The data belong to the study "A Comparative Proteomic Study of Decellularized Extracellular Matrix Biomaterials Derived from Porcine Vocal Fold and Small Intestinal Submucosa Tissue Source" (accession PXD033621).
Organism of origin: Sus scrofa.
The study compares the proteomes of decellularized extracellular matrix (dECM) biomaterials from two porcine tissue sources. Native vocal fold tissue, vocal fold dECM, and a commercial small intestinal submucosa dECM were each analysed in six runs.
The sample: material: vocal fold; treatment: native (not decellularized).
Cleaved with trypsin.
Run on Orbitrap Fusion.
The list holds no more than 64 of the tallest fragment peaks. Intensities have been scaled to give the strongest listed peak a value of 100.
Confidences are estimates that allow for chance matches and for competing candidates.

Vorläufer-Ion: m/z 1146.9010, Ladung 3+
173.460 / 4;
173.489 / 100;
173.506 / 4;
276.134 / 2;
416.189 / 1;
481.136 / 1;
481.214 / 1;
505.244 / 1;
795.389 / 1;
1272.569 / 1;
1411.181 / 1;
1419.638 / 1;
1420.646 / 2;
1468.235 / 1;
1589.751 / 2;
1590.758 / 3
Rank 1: FQSAAIGALQEASEAYLVGLFEDTNLC(+58.01)AIHAK
Estimated confidence: 60%
Measured neutral mass: 3437.681 Da
Ion assignments:
1590.758: y14 13C
1589.751: y14
1420.646: y12 13C
276.134: b2
1272.569: y11
1419.638: y12
1411.181: y26^2
505.244: b5
795.389: y14^2
416.189: b4-H2O